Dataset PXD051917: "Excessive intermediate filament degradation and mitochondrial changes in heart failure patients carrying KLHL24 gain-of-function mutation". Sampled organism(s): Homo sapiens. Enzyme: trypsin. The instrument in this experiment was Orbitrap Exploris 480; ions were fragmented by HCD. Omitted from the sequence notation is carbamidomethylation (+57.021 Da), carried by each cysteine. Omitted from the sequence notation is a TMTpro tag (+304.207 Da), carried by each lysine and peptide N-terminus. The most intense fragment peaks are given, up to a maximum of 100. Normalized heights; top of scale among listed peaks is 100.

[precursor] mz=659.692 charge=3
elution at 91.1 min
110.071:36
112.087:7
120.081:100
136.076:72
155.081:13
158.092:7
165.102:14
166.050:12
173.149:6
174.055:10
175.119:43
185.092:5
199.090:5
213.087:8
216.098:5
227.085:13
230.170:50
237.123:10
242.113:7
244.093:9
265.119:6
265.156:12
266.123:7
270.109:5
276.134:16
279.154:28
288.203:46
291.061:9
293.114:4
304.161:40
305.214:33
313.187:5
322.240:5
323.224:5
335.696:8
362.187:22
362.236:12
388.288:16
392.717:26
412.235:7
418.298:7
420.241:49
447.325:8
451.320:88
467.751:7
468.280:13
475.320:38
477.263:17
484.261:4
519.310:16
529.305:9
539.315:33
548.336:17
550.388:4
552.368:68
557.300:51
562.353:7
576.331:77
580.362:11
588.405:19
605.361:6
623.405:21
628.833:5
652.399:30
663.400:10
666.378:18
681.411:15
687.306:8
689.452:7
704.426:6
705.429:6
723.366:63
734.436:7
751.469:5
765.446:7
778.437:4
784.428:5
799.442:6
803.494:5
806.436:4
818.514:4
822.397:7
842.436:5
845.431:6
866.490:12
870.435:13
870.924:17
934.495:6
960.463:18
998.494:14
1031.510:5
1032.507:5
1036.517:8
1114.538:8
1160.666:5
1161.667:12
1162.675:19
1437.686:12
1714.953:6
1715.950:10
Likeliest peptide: DGVM[Oxidation]FQIDQATK 0.99
Elemental formula: C74[13C]14H143N17[15N]4O27S | Bond coverage: 11 of 11 | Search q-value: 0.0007 | Organism: Homo sapiens | Precursor neutral mass: 1976.054 Da | Residues the ladder does not order: none
What each peak is: 120.081 imm. F; 305.214 tag ion; 420.241 b1; 451.320 y1; 477.263 b2; 548.336 a3; 552.368 y2; 576.331 b3; 623.405 y3; 723.366 b4; 734.436 y4-NH3; 751.469 y4; 806.436 b5-CH4SO; 842.436 a5; 866.490 y5; 870.435 b5; 934.495 b6-CH4SO; 998.494 b6